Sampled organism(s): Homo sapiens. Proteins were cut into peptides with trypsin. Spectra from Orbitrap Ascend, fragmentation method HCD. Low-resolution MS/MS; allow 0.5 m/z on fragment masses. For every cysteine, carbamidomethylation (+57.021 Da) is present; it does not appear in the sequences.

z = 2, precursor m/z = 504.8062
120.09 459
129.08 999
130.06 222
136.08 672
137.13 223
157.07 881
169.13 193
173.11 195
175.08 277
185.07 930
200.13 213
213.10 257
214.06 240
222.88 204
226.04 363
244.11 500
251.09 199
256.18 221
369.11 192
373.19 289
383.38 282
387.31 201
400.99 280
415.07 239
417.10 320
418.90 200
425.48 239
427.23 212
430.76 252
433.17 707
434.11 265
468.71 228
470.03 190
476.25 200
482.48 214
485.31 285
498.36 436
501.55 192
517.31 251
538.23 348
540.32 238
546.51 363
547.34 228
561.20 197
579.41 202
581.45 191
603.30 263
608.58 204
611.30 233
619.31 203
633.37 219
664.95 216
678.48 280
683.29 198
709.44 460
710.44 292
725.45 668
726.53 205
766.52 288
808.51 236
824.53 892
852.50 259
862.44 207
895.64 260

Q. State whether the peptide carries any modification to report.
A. Yes. Present: a heavy SILAC label on R9.

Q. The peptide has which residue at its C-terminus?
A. Arginine, R.

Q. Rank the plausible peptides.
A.
* IAVNIALER(+10) (very high)

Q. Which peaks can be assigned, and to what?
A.
a2+	157.07
y1+ or b2+	185.07
a3+	256.18
y3+	427.23
y4+	498.36
y5+	611.30
b7-NH3+	678.48
y6+	725.45
y6+ isotope	726.53
y7+	824.53
y8+	895.64